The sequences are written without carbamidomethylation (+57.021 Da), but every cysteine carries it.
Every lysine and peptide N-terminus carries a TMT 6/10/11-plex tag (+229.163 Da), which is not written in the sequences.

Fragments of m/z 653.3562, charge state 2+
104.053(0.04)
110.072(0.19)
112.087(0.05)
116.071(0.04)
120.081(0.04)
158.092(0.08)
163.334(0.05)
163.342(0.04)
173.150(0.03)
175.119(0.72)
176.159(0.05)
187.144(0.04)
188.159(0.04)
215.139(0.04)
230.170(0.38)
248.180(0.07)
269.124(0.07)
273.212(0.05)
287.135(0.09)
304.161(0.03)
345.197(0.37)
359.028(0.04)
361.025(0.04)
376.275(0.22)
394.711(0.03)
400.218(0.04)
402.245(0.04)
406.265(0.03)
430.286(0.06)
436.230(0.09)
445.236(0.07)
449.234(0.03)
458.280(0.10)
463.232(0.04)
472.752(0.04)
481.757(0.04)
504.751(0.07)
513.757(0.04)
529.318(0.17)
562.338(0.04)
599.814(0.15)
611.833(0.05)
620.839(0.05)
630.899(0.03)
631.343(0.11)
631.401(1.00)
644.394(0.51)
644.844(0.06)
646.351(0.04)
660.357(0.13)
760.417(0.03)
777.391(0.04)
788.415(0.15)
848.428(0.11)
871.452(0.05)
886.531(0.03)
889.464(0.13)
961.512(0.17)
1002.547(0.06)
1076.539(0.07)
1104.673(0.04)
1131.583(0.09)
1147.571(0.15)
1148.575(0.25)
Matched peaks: 175.119: y1; 304.161: y2; 646.351: y5; 777.391: y6; 848.428: y7; 961.512: y8; 345.197: b1; 458.280: b2; 529.318: b3; 660.357: b4; 788.415: b5; 889.464: b6; 1002.547: b7; 1131.583: b8; 158.092: y1-NH3; 287.135: y2-NH3; 400.218: y3-NH3; 871.452: b6-H2O; 430.286: a2; 760.417: a5; 644.844: prec-NH3++; 104.053: Imm-M; 112.087: Imm-R-NH3; 230.170: intact tag
Assignment: DIAMQTLER (confidence 99%)
Formula: C52[13C]4H97N14[15N]O18S
Matched intensity: 44%
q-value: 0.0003
Protein: ABC transporter ATP-binding protein (DQK91_17485, A0A6P1ZC65)
Position in protein: 118-126

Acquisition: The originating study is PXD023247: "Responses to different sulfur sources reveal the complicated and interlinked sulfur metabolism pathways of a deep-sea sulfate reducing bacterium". The sample material stems from Oceanidesulfovibrio marinus. Recorded for this sample: run type: fraction series; strain: CS1; material: cells. Proteolytic enzyme: trypsin. Instrument used: Q Exactive Plus. Fragmentation used: HCD.